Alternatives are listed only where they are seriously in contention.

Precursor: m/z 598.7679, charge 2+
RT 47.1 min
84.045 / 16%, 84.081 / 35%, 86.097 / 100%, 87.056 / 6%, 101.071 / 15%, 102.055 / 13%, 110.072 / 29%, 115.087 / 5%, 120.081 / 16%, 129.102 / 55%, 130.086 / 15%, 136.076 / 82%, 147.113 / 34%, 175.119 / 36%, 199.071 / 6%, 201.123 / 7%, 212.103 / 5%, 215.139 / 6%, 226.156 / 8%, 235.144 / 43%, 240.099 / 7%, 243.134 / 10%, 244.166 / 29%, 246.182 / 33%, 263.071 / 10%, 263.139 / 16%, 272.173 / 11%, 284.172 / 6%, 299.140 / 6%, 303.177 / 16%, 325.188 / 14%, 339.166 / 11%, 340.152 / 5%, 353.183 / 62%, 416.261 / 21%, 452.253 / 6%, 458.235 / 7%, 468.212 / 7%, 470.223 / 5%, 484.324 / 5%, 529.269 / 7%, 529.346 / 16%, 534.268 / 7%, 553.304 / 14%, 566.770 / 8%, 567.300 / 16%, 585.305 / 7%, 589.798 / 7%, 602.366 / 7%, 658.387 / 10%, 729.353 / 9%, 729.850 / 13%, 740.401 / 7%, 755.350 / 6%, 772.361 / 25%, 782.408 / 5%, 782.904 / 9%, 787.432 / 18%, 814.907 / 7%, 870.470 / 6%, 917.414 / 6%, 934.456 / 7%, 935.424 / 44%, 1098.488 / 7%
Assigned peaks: y1 +R (175.119), y2 +Q (303.177), y3 +I (416.261), y4 +I (529.346), y5 +E (658.387), y6 +E (787.432), b2 +M[+15.9949]D (263.071), y7-CH4SO (870.470), b2-CH4SO (199.071), precursor-CH4SO(2+) (566.770), Imm-E-H2O (84.045), Imm-L/I (86.097), Imm-Q (101.071), Imm-E (102.055)
Interpretation: M[+15.9949]DM[+15.9949]EEIIQR
ID confidence: 99%
PTMs: oxidation on M1 and oxidation on M3
Molecular formula: C47H81N13O19S2
Calculated mass: 1195.5213 Da
Precursor mass error: -0.1 ppm
Intensity explained: 27%
Protein: Polyadenylate-binding protein-interacting protein 1 (PAIP1, Q9H074)
Protein positions: 340-348
Measured neutral mass: 1195.521 Da

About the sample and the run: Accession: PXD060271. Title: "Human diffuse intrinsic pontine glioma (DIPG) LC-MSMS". The sample was sourced from Homo sapiens. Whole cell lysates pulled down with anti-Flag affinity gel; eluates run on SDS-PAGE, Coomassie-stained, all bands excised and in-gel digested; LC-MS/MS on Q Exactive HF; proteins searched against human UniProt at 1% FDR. Recorded for this sample: material: cells; extract: anti-Flag immunoprecipitation. Enzyme used for proteolysis: trypsin. MS instrument: Q Exactive HF | fragmentation: HCD.